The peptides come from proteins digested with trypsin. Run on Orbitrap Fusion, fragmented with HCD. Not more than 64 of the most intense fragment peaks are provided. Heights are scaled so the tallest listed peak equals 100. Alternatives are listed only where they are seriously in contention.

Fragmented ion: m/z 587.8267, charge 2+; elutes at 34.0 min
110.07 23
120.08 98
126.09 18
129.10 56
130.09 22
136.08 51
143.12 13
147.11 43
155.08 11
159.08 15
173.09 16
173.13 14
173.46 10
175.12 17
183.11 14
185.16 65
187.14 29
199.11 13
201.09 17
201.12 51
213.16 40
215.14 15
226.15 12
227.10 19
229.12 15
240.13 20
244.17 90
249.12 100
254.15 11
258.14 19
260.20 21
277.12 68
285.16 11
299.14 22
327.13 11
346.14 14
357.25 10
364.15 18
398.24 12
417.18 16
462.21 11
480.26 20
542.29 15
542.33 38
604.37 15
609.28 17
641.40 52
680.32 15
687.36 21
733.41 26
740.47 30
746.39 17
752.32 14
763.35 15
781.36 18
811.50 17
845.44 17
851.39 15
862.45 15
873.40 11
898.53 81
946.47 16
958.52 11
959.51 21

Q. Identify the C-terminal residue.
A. K, lysine.

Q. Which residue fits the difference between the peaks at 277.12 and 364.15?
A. Peak-to-peak difference 87.03; matches serine (S), residue mass 87.03.

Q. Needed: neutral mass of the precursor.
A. M = (m/z − 1.00728) × 2 = 1173.639 Da.

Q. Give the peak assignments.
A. 147.11 -> y1+; 244.17 -> y2+; 357.25 -> y3+; 542.33 -> y6+; 641.40 -> y7+; 740.47 -> y8+; 811.50 -> y9+; 898.53 -> y10+; 277.12 -> b2+; 364.15 -> b3+; 129.10 -> y1-H2O+; 130.09 -> y1-NH3+; 226.15 -> y2-H2O+; 346.14 -> b3-H2O+; 417.18 -> b4-H2O+; 249.12 -> a2+; 159.08 -> SA internal; 240.13 -> SAV-H2O internal; 258.14 -> SAV internal; 285.16 -> VGGA internal; 120.08 -> Imm-F

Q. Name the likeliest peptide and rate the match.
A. FESAVVGGAIPK
Estimated confidence: very strong

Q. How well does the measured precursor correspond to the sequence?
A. Computed m/z 587.8270, giving -0.4 ppm error.

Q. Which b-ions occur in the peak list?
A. b2 and b3.